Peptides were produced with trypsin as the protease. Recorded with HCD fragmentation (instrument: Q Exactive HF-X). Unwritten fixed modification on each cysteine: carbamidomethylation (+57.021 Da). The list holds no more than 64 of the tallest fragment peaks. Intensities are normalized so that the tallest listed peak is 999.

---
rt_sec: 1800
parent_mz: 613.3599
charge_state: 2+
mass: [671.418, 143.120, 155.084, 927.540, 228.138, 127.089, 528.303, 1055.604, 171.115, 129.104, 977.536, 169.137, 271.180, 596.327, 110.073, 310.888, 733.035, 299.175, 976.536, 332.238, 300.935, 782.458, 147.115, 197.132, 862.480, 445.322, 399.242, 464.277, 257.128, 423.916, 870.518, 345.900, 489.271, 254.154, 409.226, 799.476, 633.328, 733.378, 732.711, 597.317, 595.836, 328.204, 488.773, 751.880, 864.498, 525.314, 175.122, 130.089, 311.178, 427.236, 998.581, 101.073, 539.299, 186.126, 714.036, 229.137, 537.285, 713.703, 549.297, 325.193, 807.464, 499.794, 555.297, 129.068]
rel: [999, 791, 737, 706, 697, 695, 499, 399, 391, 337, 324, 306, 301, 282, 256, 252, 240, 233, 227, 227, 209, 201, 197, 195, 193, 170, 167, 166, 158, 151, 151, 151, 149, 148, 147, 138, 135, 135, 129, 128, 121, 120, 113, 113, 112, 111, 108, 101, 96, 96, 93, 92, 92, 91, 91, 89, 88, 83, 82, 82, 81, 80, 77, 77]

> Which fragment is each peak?
147.115: y1 +K
332.238: y3 +GK
445.322: y4 +I
671.418: y6 +PE
799.476: y7 +Q
870.518: y8 +A
927.540: y9 +G
464.277: y9 2+
998.581: y10 +A
499.794: y10 2+
1055.604: y11 +G
528.303: y11 2+
171.115: b2 +GL
228.138: b3 +G
299.175: b4 +A
427.236: b6 +GA
555.297: b7 +Q
129.104: y1-H2O
130.089: y1-NH3
782.458: y7-NH3
409.226: b6-H2O
537.285: b7-H2O
143.120: a2
271.180: a4
399.242: a6
129.068: int. GA
186.126: int. GK
257.128: int. GAQ
525.314: int. PEIGK
101.073: imm(Q)

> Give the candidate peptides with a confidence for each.
GLGAGAQPEIGKK
ID confidence: 99%